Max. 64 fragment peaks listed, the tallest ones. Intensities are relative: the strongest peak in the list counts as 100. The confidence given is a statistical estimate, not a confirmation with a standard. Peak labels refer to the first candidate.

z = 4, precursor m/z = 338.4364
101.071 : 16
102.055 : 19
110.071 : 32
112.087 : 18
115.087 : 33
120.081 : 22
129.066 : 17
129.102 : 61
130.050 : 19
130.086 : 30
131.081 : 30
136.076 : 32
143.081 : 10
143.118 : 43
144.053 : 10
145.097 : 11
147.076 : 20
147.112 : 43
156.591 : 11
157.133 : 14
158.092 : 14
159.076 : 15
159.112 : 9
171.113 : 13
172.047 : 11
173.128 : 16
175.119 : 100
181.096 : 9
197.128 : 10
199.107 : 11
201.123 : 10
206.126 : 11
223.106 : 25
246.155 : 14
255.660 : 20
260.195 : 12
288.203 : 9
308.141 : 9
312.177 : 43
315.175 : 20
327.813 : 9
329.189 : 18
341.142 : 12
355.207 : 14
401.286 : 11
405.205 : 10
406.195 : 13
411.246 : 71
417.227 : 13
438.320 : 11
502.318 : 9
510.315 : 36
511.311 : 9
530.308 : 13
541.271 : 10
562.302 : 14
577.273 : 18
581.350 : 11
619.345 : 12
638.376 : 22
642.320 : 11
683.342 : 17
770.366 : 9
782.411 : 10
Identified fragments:
175.119 y1 +R
312.177 y2 +H
156.591 y2²⁺
411.246 y3 +V
206.126 y3²⁺
510.315 y4 +V
255.660 y4²⁺
581.350 y5 +A
638.376 y6 +G
355.207 y7²⁺ +A
159.076 b2 +SA
315.175 b3 +R
158.092 b3²⁺
541.271 b5 +PE
642.320 b6 +T
770.366 b8 +AG
131.081 a2
102.055 imm. E
110.071 imm. H
112.087 imm. R-NH3
Putative peptide: SARPETAGAVVHR
Confidence in the match: secure
Alternatives: none
Modifications: none | Formula: C56H95N21O18 | Monoisotopic mass: 1349.7164 Da | Share of listed intensity explained: 41% | Measured neutral mass: 1349.716 Da

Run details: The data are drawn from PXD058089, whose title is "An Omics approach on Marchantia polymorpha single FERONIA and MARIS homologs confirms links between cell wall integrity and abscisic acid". Species: Marchantia polymorpha. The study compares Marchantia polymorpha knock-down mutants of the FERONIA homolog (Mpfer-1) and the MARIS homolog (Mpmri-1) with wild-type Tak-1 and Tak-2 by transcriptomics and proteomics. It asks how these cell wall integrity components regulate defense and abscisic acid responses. The enzyme used for digestion was trypsin. Acquisition details: instrument Q Exactive Plus, fragmentation HCD.